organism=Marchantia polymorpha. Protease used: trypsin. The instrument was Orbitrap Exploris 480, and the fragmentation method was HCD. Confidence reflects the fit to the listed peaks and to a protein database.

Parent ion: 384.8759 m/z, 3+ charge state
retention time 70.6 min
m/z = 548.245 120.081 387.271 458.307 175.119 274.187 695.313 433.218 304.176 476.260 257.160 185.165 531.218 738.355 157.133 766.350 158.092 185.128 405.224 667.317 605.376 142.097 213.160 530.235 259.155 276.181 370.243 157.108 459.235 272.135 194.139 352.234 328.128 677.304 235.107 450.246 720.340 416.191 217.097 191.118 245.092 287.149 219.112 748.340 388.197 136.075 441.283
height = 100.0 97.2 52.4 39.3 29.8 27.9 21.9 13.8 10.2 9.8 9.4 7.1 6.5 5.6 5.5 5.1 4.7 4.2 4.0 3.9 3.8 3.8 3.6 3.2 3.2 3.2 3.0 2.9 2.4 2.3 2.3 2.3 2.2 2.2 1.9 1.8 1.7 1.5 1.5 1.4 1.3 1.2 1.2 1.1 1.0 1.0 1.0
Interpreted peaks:
  175.119 y1
  274.187 y2
  387.271 y3
  194.139 y3++
  458.307 y4
  605.376 y5
  304.176 b2
  433.218 b3
  548.245 b4
  695.313 b5
  766.350 b6
  157.108 y1-H2O
  158.092 y1-NH3
  257.160 y2-NH3
  370.243 y3-NH3
  441.283 y4-NH3
  287.149 b2-NH3
  416.191 b3-NH3
  530.235 b4-H2O
  531.218 b4-NH3
  677.304 b5-H2O
  748.340 b6-H2O
  276.181 a2
  405.224 a3
  667.317 a5
  738.355 a6
  157.133 AL-CO internal
  185.128 AL internal
  185.165 LV-CO internal
  191.118 FA-CO internal
  213.160 LV internal
  219.112 FA internal
  120.081 F immonium
Candidate sequences:
1. RFEDFALVR (prob. 99%)
PTMs: none
Molecular formula: C53H81N15O14
Calculated monoisotopic mass: 1151.6087 Da
Mass error: -2.5 ppm
Intensity explained: 93%
Bonds covered: 7 of 8
Order not fixed by the main ion series: R1-F2